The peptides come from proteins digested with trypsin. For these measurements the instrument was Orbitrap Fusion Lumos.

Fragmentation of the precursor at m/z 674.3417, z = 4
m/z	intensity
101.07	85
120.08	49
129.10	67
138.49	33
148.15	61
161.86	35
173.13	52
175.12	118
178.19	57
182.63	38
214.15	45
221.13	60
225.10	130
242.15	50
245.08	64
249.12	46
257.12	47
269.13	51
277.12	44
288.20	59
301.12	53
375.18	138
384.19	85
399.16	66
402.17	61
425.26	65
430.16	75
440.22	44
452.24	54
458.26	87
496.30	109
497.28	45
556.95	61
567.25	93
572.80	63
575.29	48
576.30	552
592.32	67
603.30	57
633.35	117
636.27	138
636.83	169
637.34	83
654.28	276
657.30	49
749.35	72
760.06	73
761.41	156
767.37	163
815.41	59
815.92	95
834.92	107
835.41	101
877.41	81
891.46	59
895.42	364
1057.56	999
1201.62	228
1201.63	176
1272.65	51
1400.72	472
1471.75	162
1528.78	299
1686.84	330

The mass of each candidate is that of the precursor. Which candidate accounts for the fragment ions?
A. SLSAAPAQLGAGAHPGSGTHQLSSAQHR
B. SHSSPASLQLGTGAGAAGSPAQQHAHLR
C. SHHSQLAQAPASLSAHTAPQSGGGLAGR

B, that is, SHSSPASLQLGTGAGAAGSPAQQHAHLR.

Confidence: confident, 98%
What each peak is: 101.07 (immonium Q); 175.12 (y(1)); 214.15 (int(LQ-28)); 225.10 (b(2)); 242.15 (int(LQ)); 257.12 (int(QQ)); 288.20 (y(2)); 375.18 (b(8)-18^2); 384.19 (b(8)^2); 399.16 (b(4)); 425.26 (y(3)); 496.30 (y(4)); 567.25 (b(6)); 572.80 (y(10)^2); 603.30 (b(13)-18^2); 633.35 (y(5)); 636.27 (b(7)-18); 636.83 (y(12)^2); 654.28 (b(7)); 749.35 (b(8)-18); 761.41 (y(6)); 767.37 (b(8)); 815.41 (y(17)^2); 834.92 (y(18)-18^2); 835.41 (y(18)-17^2); 877.41 (b(9)-18); 891.46 (y(19)-18^2); 895.42 (b(9)); 1057.56 (y(9)); 1201.62 (y(11)); 1272.65 (y(12)); 1400.72 (y(14)); 1471.75 (y(15)); 1528.78 (y(16)); 1686.84 (y(18))